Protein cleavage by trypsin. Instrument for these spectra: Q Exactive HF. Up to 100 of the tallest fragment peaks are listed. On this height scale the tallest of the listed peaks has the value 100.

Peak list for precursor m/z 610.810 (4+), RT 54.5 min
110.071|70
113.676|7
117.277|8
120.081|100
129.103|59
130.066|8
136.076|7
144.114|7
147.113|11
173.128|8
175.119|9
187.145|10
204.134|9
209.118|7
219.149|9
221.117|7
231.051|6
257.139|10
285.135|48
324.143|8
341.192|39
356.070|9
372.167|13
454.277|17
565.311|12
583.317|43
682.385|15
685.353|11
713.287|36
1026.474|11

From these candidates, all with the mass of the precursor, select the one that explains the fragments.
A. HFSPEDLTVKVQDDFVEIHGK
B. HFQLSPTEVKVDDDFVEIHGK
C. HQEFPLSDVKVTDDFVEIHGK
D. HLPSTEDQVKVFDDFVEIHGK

Choose A, HFSPEDLTVKVQDDFVEIHGK. b and y ions matched in the spectrum: 10 for A, 7 for B, 6 for C and 6 for D.

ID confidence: 99%
Assigned peaks: 110.07 [imm H] | 120.08 [imm F] | 129.10 [y1-H2O] | 147.11 [y1] | 204.13 [y2] | 257.14 [a2] | 285.14 [b2] | 341.19 [y3] | 372.17 [b3] | 454.28 [y4] | 565.31 [y5-H2O] | 583.32 [y5] | 682.39 [y6] | 713.29 [b6] | 1026.47 [b9]